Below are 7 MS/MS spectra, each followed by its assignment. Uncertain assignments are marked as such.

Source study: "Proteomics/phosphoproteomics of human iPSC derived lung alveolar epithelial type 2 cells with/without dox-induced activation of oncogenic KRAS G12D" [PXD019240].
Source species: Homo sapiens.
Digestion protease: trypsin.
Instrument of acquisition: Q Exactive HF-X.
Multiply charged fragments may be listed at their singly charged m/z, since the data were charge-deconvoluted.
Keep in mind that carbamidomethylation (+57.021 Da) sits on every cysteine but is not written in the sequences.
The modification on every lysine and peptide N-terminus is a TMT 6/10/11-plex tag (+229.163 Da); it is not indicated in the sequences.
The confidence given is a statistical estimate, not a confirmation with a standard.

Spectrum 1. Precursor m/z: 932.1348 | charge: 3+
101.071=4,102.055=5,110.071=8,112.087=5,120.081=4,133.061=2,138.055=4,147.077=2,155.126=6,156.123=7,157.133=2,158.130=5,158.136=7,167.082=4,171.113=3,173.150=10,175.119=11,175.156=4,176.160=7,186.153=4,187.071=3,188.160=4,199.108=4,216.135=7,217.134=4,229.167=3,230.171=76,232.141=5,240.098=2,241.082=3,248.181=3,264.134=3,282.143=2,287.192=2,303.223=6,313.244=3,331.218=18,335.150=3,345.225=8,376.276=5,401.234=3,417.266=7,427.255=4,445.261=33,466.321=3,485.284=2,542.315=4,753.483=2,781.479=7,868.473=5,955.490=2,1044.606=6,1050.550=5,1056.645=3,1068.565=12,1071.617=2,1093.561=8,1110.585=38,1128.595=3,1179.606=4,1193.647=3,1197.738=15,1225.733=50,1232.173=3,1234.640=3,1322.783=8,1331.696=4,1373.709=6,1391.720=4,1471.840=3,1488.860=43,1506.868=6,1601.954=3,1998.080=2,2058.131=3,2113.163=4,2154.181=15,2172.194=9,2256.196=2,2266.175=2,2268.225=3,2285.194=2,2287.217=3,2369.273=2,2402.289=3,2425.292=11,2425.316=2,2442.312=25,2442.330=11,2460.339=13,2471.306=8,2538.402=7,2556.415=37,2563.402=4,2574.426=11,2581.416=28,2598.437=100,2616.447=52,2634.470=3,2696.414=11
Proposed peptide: TNPPTQKPPS[Phospho]PPMSGRGT[Phospho]LGR
Match probability: 50%
Close rivals: TNPPTQKPPS[Phospho]PPMS[Phospho]GRGTLGR, probability 35%; TNPPTQKPPSPPMS[Phospho]GRGT[Phospho]LGR, probability 10%
The peaks do not settle the modification site.
Species: Homo sapiens; Neutral mass: 2793.383 Da
Ion assignments for the first candidate: immonium Q at 101.071, immonium R-NH3 at 112.087, y1 at 175.119, tag ion at 230.171, y2 at 232.141, a1 at 303.223, b1 at 331.218, y3 at 345.225, a2 at 417.266, b2-H2O at 427.255, b2 at 445.261, y5-H3PO4 at 485.284, b3 at 542.315, internal PPTQK at 781.479, b6 at 868.473, y11-H3PO4 at 1110.585, a7 at 1197.738, b7 at 1225.733, b8 at 1322.783, b10-H3PO4 at 1488.860

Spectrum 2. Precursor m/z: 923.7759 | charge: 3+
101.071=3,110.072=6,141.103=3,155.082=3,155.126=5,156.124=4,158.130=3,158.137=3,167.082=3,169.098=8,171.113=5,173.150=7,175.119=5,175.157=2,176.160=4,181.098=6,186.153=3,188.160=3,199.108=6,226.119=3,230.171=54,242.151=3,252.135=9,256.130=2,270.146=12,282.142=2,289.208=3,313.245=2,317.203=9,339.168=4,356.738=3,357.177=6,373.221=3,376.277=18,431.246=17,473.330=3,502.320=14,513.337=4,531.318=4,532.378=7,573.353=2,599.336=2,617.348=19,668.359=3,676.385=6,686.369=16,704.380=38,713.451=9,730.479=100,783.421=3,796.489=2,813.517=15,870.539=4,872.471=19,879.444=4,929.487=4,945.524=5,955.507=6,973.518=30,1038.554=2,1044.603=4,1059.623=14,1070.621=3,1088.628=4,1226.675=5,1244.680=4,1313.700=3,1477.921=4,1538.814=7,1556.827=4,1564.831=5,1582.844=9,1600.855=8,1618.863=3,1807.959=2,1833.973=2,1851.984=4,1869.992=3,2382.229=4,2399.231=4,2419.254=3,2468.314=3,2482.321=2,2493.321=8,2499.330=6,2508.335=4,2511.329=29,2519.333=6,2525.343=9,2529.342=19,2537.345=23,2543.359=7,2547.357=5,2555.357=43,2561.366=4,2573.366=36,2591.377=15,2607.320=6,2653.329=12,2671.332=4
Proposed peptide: SNVSSPATPTASSS[Phospho]SSTT[Phospho]PTRK
Match probability: 30%
Close rivals: SNVSSPATPTAS[Phospho]SSSSTT[Phospho]PTRK, probability 20%; SNVSSPATPTASS[Phospho]SSSTT[Phospho]PTRK, probability 15%; SNVSSPATPT[Phospho]ASSSSSTT[Phospho]PTRK, probability 15%; something unlisted, probability 20%
The peaks do not settle the modification site.
Neutral mass: 2768.306 Da
Ion assignments for the first candidate: tag ion at 230.171, internal PAT-H2O at 252.135, internal SPA at 256.130, internal PAT at 270.146, a1 at 289.208, b1 at 317.203, y4-H2O(2+) at 356.738, internal SPAT at 357.177, y1 at 376.277, b2 at 431.246, a3 at 502.320, y2 at 532.378, b4-H2O at 599.336, b4 at 617.348, a5 at 676.385, b5-H2O at 686.369, b5 at 704.380, y4-NH3 at 713.451, y4 at 730.479, b6-H2O at 783.421, y5-H3PO4 at 813.517, b7 at 872.471, a8 at 945.524, b8-H2O at 955.507, b8 at 973.518, y8-H3PO4 at 1088.628

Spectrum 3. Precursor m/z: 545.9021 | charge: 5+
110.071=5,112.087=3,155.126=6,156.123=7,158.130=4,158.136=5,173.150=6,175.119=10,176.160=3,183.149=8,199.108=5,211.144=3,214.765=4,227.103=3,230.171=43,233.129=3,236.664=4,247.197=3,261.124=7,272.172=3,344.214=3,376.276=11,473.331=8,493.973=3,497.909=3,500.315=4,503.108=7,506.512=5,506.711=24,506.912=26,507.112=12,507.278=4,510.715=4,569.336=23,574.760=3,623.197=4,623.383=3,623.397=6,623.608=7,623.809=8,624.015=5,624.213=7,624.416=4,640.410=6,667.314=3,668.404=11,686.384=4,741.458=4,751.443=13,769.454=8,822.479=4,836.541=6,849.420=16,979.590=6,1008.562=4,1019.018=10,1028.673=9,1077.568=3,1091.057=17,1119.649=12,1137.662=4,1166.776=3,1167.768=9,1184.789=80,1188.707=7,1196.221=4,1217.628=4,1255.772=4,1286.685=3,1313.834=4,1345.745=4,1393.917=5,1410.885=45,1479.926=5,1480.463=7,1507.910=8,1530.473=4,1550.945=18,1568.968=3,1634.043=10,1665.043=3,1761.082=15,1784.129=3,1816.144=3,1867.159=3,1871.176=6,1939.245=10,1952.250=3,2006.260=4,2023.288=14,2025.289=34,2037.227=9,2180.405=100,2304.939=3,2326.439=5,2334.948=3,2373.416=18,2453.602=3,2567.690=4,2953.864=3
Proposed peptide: RNS[Phospho]VTPLAS[Phospho]PEPTKKPR
Match probability: 98%
Formula: C105[13C]12H202N29[15N]3O37P2; Calculated monoisotopic mass: 2724.4698 Da; Species: Homo sapiens; Neutral mass: 2724.474 Da
Ion assignments: immonium R-NH3 at 112.087, y1 at 175.119, tag ion at 230.171, y2 at 272.172, b2 at 500.315, b3-H3PO4 at 569.336, b3 at 667.314, b4-H3PO4 at 668.404, b5-H3PO4 at 769.454, b5-H2O at 849.420, b7-H3PO4 at 979.590, b7 at 1077.568, y6-H2O at 1166.776, y6-NH3 at 1167.768, y6 at 1184.789, b9-H3PO4 at 1217.628, y7 at 1313.834, y8 at 1410.885, y10-H3PO4 at 1550.945, y12-H3PO4 at 1761.082

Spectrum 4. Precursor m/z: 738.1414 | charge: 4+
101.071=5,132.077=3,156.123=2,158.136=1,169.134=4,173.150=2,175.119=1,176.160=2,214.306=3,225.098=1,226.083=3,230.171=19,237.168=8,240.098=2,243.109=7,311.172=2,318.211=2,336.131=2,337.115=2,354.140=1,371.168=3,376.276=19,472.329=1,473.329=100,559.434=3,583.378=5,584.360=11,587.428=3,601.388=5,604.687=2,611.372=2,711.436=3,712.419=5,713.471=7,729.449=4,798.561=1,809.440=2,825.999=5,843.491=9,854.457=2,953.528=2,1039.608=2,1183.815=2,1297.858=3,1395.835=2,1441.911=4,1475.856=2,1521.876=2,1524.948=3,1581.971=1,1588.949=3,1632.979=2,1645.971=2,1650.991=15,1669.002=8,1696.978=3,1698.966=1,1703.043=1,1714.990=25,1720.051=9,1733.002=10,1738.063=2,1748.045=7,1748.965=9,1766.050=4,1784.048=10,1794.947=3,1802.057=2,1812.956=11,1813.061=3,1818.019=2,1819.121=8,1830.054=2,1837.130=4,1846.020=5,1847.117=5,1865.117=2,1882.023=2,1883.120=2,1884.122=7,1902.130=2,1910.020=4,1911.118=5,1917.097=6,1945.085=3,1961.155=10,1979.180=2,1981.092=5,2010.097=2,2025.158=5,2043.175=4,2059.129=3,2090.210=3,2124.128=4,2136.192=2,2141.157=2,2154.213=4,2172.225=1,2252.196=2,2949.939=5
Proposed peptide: KGS[Phospho]LKNGSM[Oxidation]GS[Phospho]PVNQQPK
Match probability: 98%
Formula: C109[13C]16H215N29[15N]4O41P2S; Calculated monoisotopic mass: 2948.5367 Da; Species: Homo sapiens; Neutral mass: 2948.536 Da
Ion assignments: immonium Q at 101.071, tag ion at 230.171, y2(2+) at 237.168, internal PVN at 311.172, internal NQQ at 371.168, y1 at 376.276, y2 at 473.329, a1 at 559.434, y3-H2O at 583.378, y3-NH3 at 584.360, b1 at 587.428, y3 at 601.388, y4-H2O at 711.436, y4-NH3 at 712.419, b3-H3PO4 at 713.471, y4 at 729.449, y5 at 843.491, y7 at 1039.608, b5-H3PO4 at 1183.815, b6-H3PO4 at 1297.858, b6 at 1395.835, b8-H3PO4 at 1441.911, b8-H2O at 1521.876, b9-H3PO4 at 1588.949, b10-H3PO4 at 1645.971, b11-H3PO4 at 1812.956, b12-H3PO4 at 1910.020

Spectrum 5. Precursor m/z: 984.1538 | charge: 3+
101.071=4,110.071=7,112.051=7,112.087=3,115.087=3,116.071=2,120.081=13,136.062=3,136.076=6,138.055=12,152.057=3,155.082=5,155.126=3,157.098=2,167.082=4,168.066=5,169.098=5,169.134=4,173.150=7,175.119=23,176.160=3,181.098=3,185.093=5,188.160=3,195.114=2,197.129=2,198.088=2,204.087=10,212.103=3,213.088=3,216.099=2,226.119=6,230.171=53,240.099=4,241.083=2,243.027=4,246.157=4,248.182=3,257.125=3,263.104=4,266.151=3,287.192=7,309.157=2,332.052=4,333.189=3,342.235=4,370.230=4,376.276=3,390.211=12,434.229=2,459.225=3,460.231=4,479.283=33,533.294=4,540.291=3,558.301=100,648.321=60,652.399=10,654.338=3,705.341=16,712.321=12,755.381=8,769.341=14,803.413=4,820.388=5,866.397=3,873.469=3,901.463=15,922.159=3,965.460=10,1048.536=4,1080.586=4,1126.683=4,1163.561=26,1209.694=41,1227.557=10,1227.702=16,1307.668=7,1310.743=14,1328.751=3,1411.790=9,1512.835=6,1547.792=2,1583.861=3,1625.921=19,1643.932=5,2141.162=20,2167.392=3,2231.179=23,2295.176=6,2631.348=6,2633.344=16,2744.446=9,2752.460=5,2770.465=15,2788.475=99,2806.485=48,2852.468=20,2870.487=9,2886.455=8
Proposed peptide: GM[Oxidation]YDGPVFDLTTTPKGGT[Phospho]PAGSAR
Match probability: 99%
Formula: C120[13C]8H203N30[15N]2O43PS; Calculated monoisotopic mass: 2949.4349 Da; Species: Homo sapiens; Neutral mass: 2949.440 Da
Ion assignments: immonium R-NH3 at 112.087, immonium F at 120.081, immonium Y at 136.076, y1 at 175.119, internal AGS-H2O at 198.088, internal AGS at 216.099, internal PAG at 226.119, tag ion at 230.171, y2 at 246.157, b1 at 287.192, y3 at 333.189, b2-CH4SO at 370.230, y4 at 390.211, b2 at 434.229, internal PVFD at 459.225, b3-CH4SO at 533.294, y6-H2O at 540.291, y6 at 558.301, b4-CH4SO at 648.321, y11(2+) at 654.338, b5-CH4SO at 705.341, b4 at 712.321, y13(2+) at 755.381, b5 at 769.341, b6 at 866.397, b7-CH4SO at 901.463, b7 at 965.460, b8-CH4SO at 1048.536, b9-CH4SO at 1163.561, y11-H3PO4 at 1209.694, b9 at 1227.557, y11 at 1307.668, y12-H3PO4 at 1310.743, y13-H3PO4 at 1411.790, y14-H3PO4 at 1512.835, y15-H3PO4 at 1625.921, y20-H3PO4 at 2141.162, b18-H3PO4 at 2295.176

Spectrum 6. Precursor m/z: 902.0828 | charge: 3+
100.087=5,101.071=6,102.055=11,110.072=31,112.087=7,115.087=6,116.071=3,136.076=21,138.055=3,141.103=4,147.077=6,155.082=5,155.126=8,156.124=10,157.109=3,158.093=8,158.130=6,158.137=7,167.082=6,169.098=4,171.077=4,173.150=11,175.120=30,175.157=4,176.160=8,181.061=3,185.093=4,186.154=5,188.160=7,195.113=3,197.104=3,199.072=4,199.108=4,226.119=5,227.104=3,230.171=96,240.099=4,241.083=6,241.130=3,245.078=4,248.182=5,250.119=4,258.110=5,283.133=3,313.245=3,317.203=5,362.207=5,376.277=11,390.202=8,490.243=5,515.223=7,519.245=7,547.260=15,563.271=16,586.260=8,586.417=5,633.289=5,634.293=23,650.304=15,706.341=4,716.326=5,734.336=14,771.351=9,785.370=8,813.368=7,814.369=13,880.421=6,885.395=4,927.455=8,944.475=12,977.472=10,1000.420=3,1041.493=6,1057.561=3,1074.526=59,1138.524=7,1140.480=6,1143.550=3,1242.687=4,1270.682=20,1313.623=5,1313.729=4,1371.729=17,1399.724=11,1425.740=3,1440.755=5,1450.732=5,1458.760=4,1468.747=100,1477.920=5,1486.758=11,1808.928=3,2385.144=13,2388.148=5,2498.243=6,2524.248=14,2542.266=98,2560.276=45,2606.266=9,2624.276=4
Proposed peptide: CENTPLIGRES[Phospho]PPPSYTSSM[Oxidation]R
Match probability: 45%
Close rivals: CENTPLIGRESPPPSYTS[Phospho]SM[Oxidation]R, probability 15%; CENTPLIGRESPPPS[Phospho]YTSSM[Oxidation]R, probability 15%; CENTPLIGRESPPPSYT[Phospho]SSM[Oxidation]R, probability 10%; something unlisted, probability 15%
The peaks do not settle the modification site.
Species: Homo sapiens; Neutral mass: 2703.227 Da
Ion assignments for the first candidate: immonium E at 102.055, immonium R-NH3 at 112.087, immonium Y at 136.076, y1-H2O at 157.109, y1-NH3 at 158.093, y1 at 175.120, tag ion at 230.171, y4-NH3(2+) at 240.099, a1 at 362.207, b1 at 390.202, b2 at 519.245, b3 at 633.289, a4 at 706.341, b4-H2O at 716.326, b4 at 734.336, b5-NH3 at 814.369, y8-CH4SO at 880.421, b6-NH3 at 927.455, b6 at 944.475, y9-CH4SO at 977.472, b7 at 1057.561, y10-CH4SO at 1074.526, y10 at 1138.524, a9 at 1242.687, b9 at 1270.682, a10 at 1371.729, b10 at 1399.724, b11-H3PO4 at 1468.747

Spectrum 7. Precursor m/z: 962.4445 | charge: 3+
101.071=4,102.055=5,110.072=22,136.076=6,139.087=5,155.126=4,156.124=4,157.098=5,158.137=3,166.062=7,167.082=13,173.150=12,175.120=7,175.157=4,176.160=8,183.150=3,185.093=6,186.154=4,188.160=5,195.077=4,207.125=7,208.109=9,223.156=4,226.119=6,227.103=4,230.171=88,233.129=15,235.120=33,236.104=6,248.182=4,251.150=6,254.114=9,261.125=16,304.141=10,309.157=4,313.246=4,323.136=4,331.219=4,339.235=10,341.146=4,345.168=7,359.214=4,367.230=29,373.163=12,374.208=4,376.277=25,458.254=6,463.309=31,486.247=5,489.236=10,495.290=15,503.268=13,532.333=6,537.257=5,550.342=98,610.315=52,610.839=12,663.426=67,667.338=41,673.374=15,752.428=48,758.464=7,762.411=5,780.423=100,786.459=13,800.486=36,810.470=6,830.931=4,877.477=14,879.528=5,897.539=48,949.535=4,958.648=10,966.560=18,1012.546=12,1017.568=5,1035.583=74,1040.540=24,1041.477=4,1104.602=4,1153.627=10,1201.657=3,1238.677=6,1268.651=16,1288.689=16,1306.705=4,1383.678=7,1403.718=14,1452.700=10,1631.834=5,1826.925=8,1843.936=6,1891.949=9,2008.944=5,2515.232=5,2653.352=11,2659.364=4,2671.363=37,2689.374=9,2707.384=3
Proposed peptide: HQDGLPYIDDSPSS[Phospho]S[Phospho]PHLSSK
Match probability: 45%
Close rivals: HQDGLPYIDDS[Phospho]PSSS[Phospho]PHLSSK, probability 35%; HQDGLPYIDDSPS[Phospho]SS[Phospho]PHLSSK, probability 20%
The peaks do not settle the modification site.
Species: Homo sapiens; Neutral mass: 2884.312 Da
Ion assignments for the first candidate: immonium Q at 101.071, immonium H at 110.072, immonium Y at 136.076, internal SP-CO at 157.098, internal SP-H2O at 167.082, internal SP at 185.093, internal PH-CO at 207.125, y2-H2O(2+) at 223.156, tag ion at 230.171, internal PY-CO at 233.129, internal PH at 235.120, internal HL at 251.150, internal PY at 261.125, a1 at 339.235, b1 at 367.230, internal LPY at 374.208, y1 at 376.277, y2 at 463.309, internal PYID at 489.236, b2 at 495.290, y3-H2O at 532.333, y3 at 550.342, b3 at 610.315, y4 at 663.426, b4 at 667.338, a5 at 752.428, b5-H2O at 762.411, b5 at 780.423, y5 at 800.486, b6 at 877.477, y6-H2O at 879.528, y6 at 897.539, y7-H3PO4 at 966.560, a7 at 1012.546, b7 at 1040.540, b8 at 1153.627, b9 at 1268.651, b10 at 1383.678, b11-H2O at 1452.700